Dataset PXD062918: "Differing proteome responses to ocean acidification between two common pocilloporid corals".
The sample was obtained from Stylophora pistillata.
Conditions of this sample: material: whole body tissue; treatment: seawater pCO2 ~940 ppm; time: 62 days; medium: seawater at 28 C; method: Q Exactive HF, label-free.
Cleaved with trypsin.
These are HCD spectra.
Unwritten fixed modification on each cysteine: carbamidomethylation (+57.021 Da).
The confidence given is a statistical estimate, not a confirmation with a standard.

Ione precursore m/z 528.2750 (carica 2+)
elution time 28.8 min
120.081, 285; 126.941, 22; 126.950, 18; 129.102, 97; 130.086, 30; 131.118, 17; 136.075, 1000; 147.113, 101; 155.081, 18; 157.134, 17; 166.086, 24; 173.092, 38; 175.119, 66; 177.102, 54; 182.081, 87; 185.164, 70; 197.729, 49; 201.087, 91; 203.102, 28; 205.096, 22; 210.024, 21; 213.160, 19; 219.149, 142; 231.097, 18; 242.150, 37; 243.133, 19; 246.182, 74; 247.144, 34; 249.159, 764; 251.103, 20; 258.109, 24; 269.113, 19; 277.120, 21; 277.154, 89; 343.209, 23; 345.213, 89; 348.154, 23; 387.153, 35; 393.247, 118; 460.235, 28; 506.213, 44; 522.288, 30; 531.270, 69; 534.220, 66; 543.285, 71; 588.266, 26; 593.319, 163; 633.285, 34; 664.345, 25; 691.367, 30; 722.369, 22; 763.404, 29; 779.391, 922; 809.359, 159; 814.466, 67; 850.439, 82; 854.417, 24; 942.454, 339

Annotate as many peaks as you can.
120.081 → imm. F
129.102 → y1-H2O
130.086 → y1-NH3
136.075 → imm. Y
147.113 → y1
173.092 → EA-CO internal
201.087 → EA internal
219.149 → FV-CO internal
246.182 → y2
247.144 → FV internal
249.159 → a2
258.109 → GEA internal
277.154 → b2
348.154 → AEF internal
387.153 → GEAE internal
393.247 → y3
522.288 → y4
593.319 → y5
722.369 → y6
779.391 → y7
942.454 → y8

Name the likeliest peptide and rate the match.
- LYGEAEFVK: secure

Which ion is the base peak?
m/z 136.075 = imm. Y; the immonium ion of tyrosine.

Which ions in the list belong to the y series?
y1, y2, y3, y4, y5, y6, y7 and y8.